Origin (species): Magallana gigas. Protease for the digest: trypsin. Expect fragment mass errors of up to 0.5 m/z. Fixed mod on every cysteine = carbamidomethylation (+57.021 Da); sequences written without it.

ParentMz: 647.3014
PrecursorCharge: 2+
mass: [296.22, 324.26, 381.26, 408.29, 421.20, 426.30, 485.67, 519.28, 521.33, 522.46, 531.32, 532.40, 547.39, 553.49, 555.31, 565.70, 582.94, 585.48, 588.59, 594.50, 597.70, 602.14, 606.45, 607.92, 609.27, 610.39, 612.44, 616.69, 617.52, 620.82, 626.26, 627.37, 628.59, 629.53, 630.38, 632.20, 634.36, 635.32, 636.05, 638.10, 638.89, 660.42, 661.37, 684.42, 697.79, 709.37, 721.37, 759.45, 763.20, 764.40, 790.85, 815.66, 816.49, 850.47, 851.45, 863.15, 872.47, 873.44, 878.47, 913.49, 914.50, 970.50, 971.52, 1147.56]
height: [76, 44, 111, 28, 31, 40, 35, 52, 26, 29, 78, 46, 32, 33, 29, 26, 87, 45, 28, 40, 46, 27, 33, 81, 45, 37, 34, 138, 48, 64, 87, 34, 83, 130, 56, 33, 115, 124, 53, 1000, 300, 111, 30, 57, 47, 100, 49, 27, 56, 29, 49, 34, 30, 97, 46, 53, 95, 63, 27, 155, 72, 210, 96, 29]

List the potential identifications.
CYGPGVEPMGVK (almost certain, 99%)

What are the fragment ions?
{"y5": 531.32, "y6": 660.42, "y7": 759.45, "y9": 913.49, "y10": 970.50, "b2": 324.26, "b3": 381.26, "b6": 634.36, "b7": 763.20, "b11": 1147.56, "a2": 296.22, "p-H2O²⁺": 638.10, "y6+i": 661.37, "y9+i": 914.50, "y10+i": 971.52}

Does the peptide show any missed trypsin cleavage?
No, none.

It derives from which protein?
Filamin-C (CGI_10003521, K1PW06), residues 1814 to 1825 (not unique: other genes encoding it, 1).

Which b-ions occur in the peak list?
b2, b3, b6, b7 and b11.

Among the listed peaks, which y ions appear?
y5, y6, y7, y9 and y10.